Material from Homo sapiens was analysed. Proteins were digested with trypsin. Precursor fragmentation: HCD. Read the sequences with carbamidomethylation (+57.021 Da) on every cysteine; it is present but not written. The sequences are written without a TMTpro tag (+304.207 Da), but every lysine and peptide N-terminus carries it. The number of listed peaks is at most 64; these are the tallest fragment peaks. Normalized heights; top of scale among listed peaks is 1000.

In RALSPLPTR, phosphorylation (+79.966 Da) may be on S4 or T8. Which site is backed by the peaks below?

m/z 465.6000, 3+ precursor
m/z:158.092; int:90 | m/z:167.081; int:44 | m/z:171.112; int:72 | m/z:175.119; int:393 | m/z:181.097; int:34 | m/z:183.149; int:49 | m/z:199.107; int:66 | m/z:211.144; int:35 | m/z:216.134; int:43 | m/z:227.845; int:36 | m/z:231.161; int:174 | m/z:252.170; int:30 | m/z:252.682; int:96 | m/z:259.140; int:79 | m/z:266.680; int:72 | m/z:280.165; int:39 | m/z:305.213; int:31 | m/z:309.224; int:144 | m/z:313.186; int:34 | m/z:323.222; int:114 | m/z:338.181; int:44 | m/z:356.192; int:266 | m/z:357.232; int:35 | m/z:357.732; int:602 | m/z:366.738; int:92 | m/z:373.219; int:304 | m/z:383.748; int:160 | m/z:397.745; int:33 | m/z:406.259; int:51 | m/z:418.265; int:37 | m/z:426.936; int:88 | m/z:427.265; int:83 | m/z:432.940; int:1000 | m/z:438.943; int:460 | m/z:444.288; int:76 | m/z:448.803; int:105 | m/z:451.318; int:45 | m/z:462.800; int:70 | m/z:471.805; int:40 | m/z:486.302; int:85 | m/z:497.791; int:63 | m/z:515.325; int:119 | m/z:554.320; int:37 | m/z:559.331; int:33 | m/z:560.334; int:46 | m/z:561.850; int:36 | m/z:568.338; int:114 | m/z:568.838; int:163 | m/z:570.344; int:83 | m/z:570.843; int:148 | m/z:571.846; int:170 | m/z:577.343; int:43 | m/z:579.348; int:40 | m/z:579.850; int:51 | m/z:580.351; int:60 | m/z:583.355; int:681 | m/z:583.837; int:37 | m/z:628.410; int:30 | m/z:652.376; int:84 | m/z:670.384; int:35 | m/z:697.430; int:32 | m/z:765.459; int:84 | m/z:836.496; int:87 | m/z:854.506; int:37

The evidence from y3 at 373.219, y4 at 486.302 and y5 at 583.355 fits S4 and not T8. The peptide is RALS[Phospho]PLPTR, with the modification on S4.

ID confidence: almost certain
Fragment assignments:
175.119: y1
373.219: y3
486.302: y4
583.355: y5
231.161: b1²⁺
266.680: b2²⁺
323.222: b3²⁺
158.092: y1-NH3
259.140: y2-NH3
356.192: y3-NH3
652.376: y6-H3PO4
765.459: y7-H3PO4
836.496: y8-H3PO4
515.325: b2-NH3
628.410: b3-NH3
357.732: b4-H3PO4²⁺
406.259: b5-H3PO4²⁺
462.800: b6-H3PO4²⁺
561.850: b8-H3PO4²⁺
432.940: parent-H3PO4³⁺
171.112: int. PT-CO
181.097: int. PT-H2O
183.149: int. PL-CO
199.107: int. PT
211.144: int. PL
305.213: tag ion